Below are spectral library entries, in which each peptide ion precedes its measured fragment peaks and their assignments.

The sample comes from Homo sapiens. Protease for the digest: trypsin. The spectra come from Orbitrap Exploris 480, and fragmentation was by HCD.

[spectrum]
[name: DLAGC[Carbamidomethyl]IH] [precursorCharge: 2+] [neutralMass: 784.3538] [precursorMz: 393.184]
m/z (Th)	Height	Ion
110.0710	11	immonium H
117.4714	2
120.0816	4
129.0659	3	internal-AG
133.0434	5	immonium C(cam)
136.0759	6
141.1025	4
147.1120	3
153.9860	2
156.0766	53	y1
156.1011	4
173.1284	4
175.1191	7
175.9810	2
183.1130	7
187.1436	46
198.0876	3
201.1060	1
201.1232	100	a2
215.1385	12
229.1179	11	b2
246.1266	5
246.1553	32
261.1024	3
269.1607	9	y2
283.1747	4
283.5175	2
289.0975	13	internal-AGC[Carbamidomethyl]
306.6690	2
311.1722	4
429.1925	3	y3
456.2916	7
457.3006	3
458.2345	13
486.2111	15	y4
557.2486	21	y5
558.2607	3
571.3177	16
686.6931	3
Probability correct: 98%

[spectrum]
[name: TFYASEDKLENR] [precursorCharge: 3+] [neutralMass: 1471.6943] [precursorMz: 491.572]
m/z (Th)	Height	Ion
110.0716	3
120.0808	24	immonium F
129.1021	12
136.0757	44	immonium Y
147.1133	3
158.0952	4	y1-NH3
159.0770	3	internal-AS
175.1192	7	y1
176.1073	6
177.1031	4
207.1129	21	internal-YA-CO
217.0811	4	internal-SE
221.1285	100	a2
226.1187	3
235.1077	14	internal-YA
244.1294	4	internal-DK
249.1235	13	b2
283.1438	8	internal-FY-CO
289.1619	13	y2
311.1396	3	internal-FY
330.1960	3	y5 2+
332.1086	3	internal-SED
387.7072	5	y6 2+
418.2033	11	y3
443.2252	5	y7-H2O 2+
452.2318	3	y7 2+
486.7435	3	y8-H2O 2+
495.7461	23	y8 2+
522.2578	4	y9-H2O 2+
531.2746	37
531.7650	10
532.2894	4
603.7852	5
609.2663	3
612.7969	27	y10 2+
659.3850	14	y5
774.4092	16	y6
903.4548	8	y7
990.4858	25	y8
1061.5216	11	y9
Probability correct: 99%

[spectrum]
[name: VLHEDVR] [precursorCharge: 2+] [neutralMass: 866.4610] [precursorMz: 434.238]
m/z (Th)	Height	Ion
110.0710	59	immonium H
120.0806	55
129.1022	24
130.0496	8
130.0861	10
133.0611	11
136.0753	65
141.1021	9
143.1178	18
147.1127	20
156.0771	12
157.1335	7
158.0927	13	y1-NH3
166.0615	6
169.1331	10
173.1282	12
175.1182	36	y1
185.1644	35	a2
187.1443	16
197.1285	12
201.1235	7
210.9501	11
212.9471	7
213.1588	7	b2
251.1500	12	internal-LH
267.1085	8	internal-HE
272.1725	7
274.1871	100	y2
290.1150	23
328.1604	99	y5 2+
382.1326	23	internal-HED
384.7041	17	y6 2+
389.2122	7	y3
472.2894	8
495.2216	8	internal-LHED
518.2551	34	y4
571.3541	7
655.3112	55	y5
672.4024	12
768.3961	9	y6
Probability correct: 99%

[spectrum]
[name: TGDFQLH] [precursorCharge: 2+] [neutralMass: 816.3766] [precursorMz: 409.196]
m/z (Th)	Height	Ion
110.0711	41	immonium H
113.0711	8
120.0806	38	immonium F
130.0857	10
131.0813	42	a2
136.0755	57
141.0659	7	b2-H2O
155.0824	8
156.0766	100	y1
159.0765	44	b2
165.0545	44
165.1026	6
173.1287	7
175.1190	11
182.0811	52
235.1061	11	internal-DF-CO
251.1516	9	y2-H2O
254.1496	60
255.1492	8
263.1029	8	internal-DF
269.1601	45	y2
272.1704	14
274.1018	16	b3
276.1343	16	internal-FQ
320.1255	7	internal-GDF
380.1936	12	y3-NH3
383.2296	6
391.1594	12	internal-DFQ
397.2236	9	y3
419.2401	7
435.2253	6
448.1807	9	internal-GDFQ
520.2776	6
537.3022	64
544.2910	19	y4
608.3754	30
636.3692	21
653.3544	11
659.3140	15	y5
716.3355	26	y6
Probability correct: 99%